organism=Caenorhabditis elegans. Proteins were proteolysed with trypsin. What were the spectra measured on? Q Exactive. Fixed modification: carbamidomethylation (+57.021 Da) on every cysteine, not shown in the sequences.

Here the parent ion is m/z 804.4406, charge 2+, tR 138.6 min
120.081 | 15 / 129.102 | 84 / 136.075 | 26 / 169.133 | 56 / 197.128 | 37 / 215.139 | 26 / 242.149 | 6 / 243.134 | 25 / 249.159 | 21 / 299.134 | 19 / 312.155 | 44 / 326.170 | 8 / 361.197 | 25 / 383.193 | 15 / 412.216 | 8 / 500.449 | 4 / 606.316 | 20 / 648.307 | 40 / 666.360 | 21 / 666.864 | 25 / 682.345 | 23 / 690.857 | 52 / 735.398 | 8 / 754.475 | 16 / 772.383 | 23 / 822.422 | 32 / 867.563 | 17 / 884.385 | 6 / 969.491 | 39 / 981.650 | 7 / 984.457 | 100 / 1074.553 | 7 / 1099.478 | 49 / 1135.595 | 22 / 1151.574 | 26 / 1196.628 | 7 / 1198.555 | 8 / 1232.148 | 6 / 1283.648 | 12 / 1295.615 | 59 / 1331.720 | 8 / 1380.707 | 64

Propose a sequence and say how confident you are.
KVPSNLFSFWLNR, probability 99%

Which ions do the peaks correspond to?
  120.081 immonium F
  299.134 PSN internal
  412.216 PSNL internal
  682.345 y11-NH3++
  690.857 y11++
  735.398 y5
  822.422 y6
  969.491 y7
  1196.628 y9
  1283.648 y10
  1380.707 y11
Probable second peptide in the scan: ELAPVDPDWFYTR (2+, m/z 804.89): b2 243.134, y5 772.383, y7 984.457, y8 1099.478, y9 1198.555, y10 1295.615